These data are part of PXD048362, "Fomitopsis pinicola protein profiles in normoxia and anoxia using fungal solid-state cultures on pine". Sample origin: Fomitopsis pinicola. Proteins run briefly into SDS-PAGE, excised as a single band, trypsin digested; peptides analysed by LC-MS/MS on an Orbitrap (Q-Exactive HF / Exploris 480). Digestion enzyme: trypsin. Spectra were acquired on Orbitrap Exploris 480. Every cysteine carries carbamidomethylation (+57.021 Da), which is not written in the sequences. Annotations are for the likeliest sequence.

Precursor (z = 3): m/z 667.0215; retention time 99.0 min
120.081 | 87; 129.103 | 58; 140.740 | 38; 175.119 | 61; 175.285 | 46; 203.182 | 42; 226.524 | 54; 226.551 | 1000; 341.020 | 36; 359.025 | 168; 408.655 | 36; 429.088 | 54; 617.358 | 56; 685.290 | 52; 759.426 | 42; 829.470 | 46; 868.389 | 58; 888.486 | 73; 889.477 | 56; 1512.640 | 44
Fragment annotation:
120.081 immonium F
888.486 y8
175.119 y1
617.358 y5
685.290 b6
829.470 y15(2+)
759.426 y7
Best match: GHFDEVLSLLEAALSLER [90%]
Monoisotopic mass: 1998.0422 Da
Cleavages seen: 6 of 17
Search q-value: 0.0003
Order not shown by the fragments: G1-F3, D4-V6, L7-L10, L14-E17